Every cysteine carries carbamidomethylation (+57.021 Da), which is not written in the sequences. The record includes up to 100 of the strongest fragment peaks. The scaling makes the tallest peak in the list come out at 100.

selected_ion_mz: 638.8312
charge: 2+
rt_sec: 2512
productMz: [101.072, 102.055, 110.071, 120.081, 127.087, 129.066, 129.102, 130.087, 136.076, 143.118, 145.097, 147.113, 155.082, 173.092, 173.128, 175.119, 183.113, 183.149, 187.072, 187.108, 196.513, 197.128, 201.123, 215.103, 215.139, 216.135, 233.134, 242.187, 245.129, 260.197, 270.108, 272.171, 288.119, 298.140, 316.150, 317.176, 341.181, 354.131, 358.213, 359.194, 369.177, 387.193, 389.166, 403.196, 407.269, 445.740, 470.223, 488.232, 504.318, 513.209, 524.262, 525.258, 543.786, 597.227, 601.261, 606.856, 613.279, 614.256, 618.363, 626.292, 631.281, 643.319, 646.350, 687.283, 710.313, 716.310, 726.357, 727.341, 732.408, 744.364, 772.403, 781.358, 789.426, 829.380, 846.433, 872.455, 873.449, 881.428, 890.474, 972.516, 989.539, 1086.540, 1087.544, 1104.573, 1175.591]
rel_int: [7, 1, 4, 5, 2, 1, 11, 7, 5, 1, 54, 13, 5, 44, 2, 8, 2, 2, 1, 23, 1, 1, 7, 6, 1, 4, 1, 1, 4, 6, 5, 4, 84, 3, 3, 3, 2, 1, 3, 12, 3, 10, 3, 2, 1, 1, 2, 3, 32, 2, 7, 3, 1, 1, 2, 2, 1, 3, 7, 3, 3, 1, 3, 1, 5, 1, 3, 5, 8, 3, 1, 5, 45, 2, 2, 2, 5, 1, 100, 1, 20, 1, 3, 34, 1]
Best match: TADVTGNNPFLK
Match confidence: 99%
Chemical formula: C56H89N15O19
Mass error: +1.5 ppm
Explained intensity: 83%
Backbone bonds with an ion: 10 of 11
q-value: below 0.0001
Source protein: ENTH domain-containing protein (SMACR_03415, A0A8S8ZF98)
Protein positions: 511-522
Protein's organism: Sordaria macrospora
Precursor neutral mass: 1275.648 Da
Residues the ladder does not order: T1-A2
Peak identities: imm F = 120.081 | y1-H2O = 129.102 | y1-NH3 = 130.087 | a2 = 145.097 | y1 = 147.113 | b2-H2O = 155.082 | b2 = 173.092 | internal VT-CO = 173.128 | internal VT-H2O = 183.113 | internal AD = 187.072 | internal DV-CO = 187.108 | internal VT = 201.123 | internal DV = 215.103 | y2-H2O = 242.187 | internal PF = 245.129 | y2 = 260.197 | b3-H2O = 270.108 | b3 = 288.119 | internal DVT-H2O = 298.140 | internal DVT = 316.150 | internal PFL = 358.213 | a4 = 359.194 | b4-H2O = 369.177 | b4 = 387.193 | y3 = 407.269 | y8(2+) = 445.740 | b5-H2O = 470.223 | b5 = 488.232 | y4 = 504.318 | y10-H2O(2+) = 543.786 | y5 = 618.363 | y6 = 732.408 | y7-NH3 = 772.403 | y7 = 789.426 | y8-H2O = 872.455 | y8-NH3 = 873.449 | y8 = 890.474 | y9-NH3 = 972.516 | y9 = 989.539 | y10-NH3 = 1087.544 | y10 = 1104.573

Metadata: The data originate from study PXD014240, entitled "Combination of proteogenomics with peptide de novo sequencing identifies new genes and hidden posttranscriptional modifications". Species sampled: Sordaria macrospora. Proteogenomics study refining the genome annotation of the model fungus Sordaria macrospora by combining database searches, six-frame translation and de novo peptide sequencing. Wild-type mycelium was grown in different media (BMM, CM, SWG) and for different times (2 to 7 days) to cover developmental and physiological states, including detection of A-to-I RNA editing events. Experimental condition: strain: R19027 (wild type); genotype: wild type; genome: PRJNA391581; material: mycelium; time: 7 days; medium: BMM liquid medium; method: trypsin digestion, pH 8. The protease used was trypsin.